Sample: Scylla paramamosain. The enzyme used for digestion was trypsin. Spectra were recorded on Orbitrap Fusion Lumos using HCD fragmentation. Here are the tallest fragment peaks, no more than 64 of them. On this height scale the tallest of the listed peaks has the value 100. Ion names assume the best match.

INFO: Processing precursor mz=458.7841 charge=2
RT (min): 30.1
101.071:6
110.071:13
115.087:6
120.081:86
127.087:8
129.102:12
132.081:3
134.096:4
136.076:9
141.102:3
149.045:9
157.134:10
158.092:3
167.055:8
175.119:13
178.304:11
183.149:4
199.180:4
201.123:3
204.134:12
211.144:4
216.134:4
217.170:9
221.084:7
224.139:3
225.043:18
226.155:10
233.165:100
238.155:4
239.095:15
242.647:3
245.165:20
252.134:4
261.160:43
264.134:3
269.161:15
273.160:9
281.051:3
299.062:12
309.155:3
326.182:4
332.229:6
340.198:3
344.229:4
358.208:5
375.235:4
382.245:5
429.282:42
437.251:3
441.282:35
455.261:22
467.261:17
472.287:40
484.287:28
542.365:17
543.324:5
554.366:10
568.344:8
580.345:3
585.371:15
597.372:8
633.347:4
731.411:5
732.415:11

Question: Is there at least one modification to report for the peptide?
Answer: None to report.

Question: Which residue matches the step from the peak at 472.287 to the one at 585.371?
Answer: The observed gap, 113.084, agrees with the residue mass of leucine or isoleucine (L/I), 113.084.

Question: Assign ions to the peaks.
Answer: {"y1": 175.119, "y3": 375.235, "y4": 472.287, "y5": 585.371, "b2": 261.160, "y1-NH3": 158.092, "y3-NH3": 358.208, "y4-NH3": 455.261, "y5-NH3": 568.344, "a2": 233.165, "internal LP-CO": 183.149, "internal SL": 201.123, "internal LP": 211.144, "Imm-F": 120.081}

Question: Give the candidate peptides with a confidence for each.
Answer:
1. FIALPSLR (confidence 0.98)

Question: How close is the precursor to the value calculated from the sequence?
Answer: Error -0.6 ppm vs. calculated m/z 458.7844.

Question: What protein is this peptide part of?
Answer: Cytochrome c oxidase subunit 2 (COX2, C1KGZ2), residues 75 to 82.

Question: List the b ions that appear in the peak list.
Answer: b2.